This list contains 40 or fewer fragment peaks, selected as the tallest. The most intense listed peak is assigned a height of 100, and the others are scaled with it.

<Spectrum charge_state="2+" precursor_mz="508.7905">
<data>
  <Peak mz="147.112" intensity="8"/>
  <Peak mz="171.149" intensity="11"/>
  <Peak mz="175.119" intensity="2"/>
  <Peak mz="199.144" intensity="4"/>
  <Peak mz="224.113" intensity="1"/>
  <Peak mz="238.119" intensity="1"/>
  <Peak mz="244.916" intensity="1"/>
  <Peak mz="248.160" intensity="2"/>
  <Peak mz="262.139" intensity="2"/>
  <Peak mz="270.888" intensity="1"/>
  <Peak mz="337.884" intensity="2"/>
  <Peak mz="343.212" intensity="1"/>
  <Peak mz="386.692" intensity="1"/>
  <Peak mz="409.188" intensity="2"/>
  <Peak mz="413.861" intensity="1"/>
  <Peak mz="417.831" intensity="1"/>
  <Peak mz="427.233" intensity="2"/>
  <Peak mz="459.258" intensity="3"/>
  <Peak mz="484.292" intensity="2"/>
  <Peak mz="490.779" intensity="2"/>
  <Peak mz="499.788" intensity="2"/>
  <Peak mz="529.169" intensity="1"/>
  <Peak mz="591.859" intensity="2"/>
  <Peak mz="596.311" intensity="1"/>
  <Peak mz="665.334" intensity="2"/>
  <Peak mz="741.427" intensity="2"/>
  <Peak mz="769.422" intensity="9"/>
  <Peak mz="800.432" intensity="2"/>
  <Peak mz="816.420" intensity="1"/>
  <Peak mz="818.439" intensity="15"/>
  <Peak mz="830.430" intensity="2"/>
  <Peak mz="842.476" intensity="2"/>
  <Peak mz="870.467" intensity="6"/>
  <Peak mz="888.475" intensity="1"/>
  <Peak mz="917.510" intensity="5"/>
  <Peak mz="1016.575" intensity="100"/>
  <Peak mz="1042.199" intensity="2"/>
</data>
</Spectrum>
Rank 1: VVERPSTTK
Conf.: high
Modifications: none
Chemical formula: C43H77N13O15
Calculated monoisotopic mass: 1015.5662 Da
Mass error: +0.2 ppm
Bonds covered: 5 of 8
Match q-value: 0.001
Species: Homo sapiens
Measured neutral mass: 1015.566 Da
Peptide ends: one end was not made by the enzyme
Matched peaks:
1016.575,p
818.439,y7
171.149,a2
769.422,b7
147.112,y1
870.467,b8
917.510,y8
199.144,b2
459.258,y8^2
499.788,p-18^2
741.427,a7
248.160,y2
842.476,a8
800.432,y7-18
484.292,b4

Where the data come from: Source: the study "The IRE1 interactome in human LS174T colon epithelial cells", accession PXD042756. The specimen is from Homo sapiens. Sample details: strain: LS174T; material: colon epithelial cell line. Digestion of the proteins employed trypsin. What were the spectra measured on? Q Exactive. Note that fragments of known charge are reported as if singly charged.